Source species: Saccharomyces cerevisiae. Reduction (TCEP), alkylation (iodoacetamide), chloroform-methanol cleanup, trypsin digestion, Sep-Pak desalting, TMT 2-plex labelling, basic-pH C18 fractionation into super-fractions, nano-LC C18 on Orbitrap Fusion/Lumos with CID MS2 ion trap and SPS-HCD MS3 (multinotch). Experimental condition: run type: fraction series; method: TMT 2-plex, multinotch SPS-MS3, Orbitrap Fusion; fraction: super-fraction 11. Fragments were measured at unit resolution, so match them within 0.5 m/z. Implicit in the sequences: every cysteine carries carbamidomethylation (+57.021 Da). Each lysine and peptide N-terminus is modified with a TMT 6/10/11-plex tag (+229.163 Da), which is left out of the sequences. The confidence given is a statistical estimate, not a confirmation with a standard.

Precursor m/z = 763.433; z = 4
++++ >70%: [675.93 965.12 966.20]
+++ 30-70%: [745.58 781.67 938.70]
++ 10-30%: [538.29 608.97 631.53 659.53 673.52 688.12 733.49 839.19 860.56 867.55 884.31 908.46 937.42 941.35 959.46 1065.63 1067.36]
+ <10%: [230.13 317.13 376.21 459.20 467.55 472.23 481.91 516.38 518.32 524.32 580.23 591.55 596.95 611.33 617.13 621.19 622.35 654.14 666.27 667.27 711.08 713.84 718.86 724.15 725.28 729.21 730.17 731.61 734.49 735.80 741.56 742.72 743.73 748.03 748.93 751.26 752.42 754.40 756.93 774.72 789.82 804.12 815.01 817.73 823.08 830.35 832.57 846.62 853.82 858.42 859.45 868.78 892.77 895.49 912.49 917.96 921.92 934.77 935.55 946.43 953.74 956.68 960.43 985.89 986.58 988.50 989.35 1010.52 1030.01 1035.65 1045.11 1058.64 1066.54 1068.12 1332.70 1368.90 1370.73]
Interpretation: SGACKIWLDSEEGQNAIKK 0.99
Calculated monoisotopic mass: 3049.7042 Da
Protein match: 3-hydroxy-3-methylglutaryl-coenzyme A reductase 1 (HMG1, P12683)
Residues: 757-775
Organism: Saccharomyces cerevisiae
Observed mass: 3049.703 Da
Order taken from the database: G2-K5, S10-E11, G13-Q14
Peak annotations: b1 = 317.13, y1 = 376.21, b5++ = 481.91, b6++ = 538.29, y7++ = 608.97, b7++ = 631.53, y13+++ = 659.53, y8++ = 673.52, b8++ = 688.12, y2 = 733.49, y2 iso1 = 734.49, b9++ = 745.58, y10++ = 781.67, y11++ = 839.19, y3 = 846.62, b11++ = 853.82, y12++ = 895.49, b12++ = 917.96, b13-H2O++ = 937.42, y13++ = 988.50, b14++ = 1010.52, y14++ = 1045.11, b15++ = 1067.36